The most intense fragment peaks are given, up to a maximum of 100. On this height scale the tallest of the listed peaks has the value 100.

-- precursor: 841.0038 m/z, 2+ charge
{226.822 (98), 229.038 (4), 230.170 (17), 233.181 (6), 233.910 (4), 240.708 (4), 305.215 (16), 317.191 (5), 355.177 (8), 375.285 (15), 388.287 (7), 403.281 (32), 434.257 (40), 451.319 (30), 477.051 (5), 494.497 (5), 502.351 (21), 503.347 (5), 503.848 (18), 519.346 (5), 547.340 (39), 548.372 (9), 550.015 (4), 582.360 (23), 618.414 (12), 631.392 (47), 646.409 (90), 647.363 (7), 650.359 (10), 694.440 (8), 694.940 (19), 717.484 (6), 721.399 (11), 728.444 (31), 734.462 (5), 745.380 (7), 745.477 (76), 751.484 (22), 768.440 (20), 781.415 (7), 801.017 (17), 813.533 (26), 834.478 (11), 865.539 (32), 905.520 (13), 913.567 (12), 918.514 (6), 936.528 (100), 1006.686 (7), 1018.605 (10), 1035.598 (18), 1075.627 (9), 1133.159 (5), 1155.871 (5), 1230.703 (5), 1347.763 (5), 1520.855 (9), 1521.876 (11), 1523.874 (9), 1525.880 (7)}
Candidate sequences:
- (tmtpro)-ELVVPAWMK(tmtpro)	99%
Mods: a TMTpro tag on the N-terminus and a TMTpro tag on K9; Molecular formula: C67[13C]14H131N13[15N]4O18S; Theoretical neutral mass: 1679.9930 Da; Precursor mass error: +0.0 ppm; Intensity explained: 44%; Cleavages seen: 7 of 8; Protein: Fumarylacetoacetase-like C-terminal domain-containing protein (Bd1253, Q6MNK0); Species: Bdellovibrio bacteriovorus
Identified fragments:
y1: 451.32
y2: 582.36
y3: 768.44
y5: 936.53
y6: 1035.60
b1: 434.26
b2: 547.34
b3: 646.41
b4: 745.48
b6: 913.57
a2: 519.35
a3: 618.41
a4: 717.48
int PAW: 355.18
whole tag: 305.22
Probable co-eluting peptide: (tmtpro)-GVLK(tmtpro)PGVELVEPTSGNTGIALAYVAAAR [z=4] - y3 317.19, y6 650.36, y7 721.40, y8 834.48, y9 905.52, b4 1006.69, y10 1018.61, y11 1075.63

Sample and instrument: Sample: Bdellovibrio bacteriovorus HD100. Digestion enzyme: trypsin. Tandem mass spectra were obtained on Orbitrap Fusion Lumos.